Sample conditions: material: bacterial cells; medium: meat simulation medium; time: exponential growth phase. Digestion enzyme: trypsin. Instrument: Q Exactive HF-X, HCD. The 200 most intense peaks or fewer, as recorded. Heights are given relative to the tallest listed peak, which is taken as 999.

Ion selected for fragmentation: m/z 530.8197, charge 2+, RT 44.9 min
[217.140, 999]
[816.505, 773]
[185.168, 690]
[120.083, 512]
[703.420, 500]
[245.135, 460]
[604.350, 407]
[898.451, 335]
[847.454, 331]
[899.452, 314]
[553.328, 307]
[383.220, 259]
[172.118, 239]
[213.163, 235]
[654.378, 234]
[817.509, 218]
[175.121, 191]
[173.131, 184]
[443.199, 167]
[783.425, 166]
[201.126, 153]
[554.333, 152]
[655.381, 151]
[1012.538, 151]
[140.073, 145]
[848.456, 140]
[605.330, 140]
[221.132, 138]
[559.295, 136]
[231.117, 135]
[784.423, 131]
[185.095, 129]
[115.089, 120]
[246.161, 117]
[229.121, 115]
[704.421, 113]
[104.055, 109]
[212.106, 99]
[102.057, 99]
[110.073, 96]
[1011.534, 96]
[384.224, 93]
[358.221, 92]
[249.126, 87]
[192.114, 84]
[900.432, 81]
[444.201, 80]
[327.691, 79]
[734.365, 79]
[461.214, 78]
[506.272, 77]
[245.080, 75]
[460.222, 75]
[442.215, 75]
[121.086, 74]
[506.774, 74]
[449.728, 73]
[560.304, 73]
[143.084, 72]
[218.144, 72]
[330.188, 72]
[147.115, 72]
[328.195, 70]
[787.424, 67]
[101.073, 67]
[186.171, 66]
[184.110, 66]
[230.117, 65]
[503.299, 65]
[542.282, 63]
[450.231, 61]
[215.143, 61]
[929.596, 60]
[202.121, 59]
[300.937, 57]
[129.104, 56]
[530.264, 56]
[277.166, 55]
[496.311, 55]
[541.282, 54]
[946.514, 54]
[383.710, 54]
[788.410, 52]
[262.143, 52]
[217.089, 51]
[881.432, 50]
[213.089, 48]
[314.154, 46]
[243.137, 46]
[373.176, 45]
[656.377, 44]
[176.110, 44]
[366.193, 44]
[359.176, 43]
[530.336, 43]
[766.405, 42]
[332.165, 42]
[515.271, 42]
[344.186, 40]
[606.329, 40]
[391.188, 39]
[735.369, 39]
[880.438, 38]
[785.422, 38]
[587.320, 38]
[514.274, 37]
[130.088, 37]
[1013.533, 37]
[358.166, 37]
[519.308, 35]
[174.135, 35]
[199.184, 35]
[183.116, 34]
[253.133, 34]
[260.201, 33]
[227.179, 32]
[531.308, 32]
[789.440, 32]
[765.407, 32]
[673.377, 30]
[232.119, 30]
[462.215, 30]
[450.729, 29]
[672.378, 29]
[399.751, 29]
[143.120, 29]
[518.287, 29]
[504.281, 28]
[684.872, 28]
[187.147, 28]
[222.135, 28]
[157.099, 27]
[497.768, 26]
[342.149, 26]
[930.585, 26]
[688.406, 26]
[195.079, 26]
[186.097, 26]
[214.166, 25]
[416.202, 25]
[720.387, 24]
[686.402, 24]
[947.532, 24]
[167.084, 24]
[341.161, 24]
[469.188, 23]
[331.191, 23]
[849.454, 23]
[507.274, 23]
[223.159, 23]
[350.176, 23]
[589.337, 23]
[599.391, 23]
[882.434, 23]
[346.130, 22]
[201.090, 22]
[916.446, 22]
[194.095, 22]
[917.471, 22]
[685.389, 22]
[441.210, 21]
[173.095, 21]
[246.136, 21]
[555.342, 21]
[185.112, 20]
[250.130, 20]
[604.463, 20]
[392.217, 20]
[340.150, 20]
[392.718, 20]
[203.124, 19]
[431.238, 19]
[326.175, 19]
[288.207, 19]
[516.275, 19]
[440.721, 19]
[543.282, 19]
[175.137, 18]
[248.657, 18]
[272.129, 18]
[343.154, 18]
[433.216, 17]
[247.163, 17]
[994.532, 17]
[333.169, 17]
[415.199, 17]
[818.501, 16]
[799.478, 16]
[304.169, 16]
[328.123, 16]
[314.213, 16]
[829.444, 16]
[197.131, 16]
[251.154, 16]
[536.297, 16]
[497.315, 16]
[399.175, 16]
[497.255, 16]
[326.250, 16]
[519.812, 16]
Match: MIIVTNTIR, probability 99%
Formula: C46H85N13O13S
Monoisotopic mass: 1059.6111 Da
Mass error: +13.0 ppm
Matched intensity: 28%
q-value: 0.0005
Source protein: Heme-degrading monooxygenase IsdG (BTBSAS_40094, A0A1D2LU95)
Residues: 1-9
Protein's organism: Brochothrix thermosphacta
Order not shown by the fragments: none
Interpreted peaks:
- a2, 217.140
- y7, 816.505
- y6, 703.420
- b2, 245.135
- y5, 604.350
- b6-18, 654.378
- y7 13C, 817.509
- y1, 175.121
- b6-18 13C, 655.381
- y6 13C, 704.421
- immonium M, 104.055
- b3, 358.221
- a2 13C, 218.144
- y4, 503.299
- y8, 929.596
- y5-17, 587.320
- b6, 672.378
- y7-18(2+), 399.751
- y2, 288.207
- y7-17, 799.478
- int. IVT, 314.213
- int. IIV, 326.250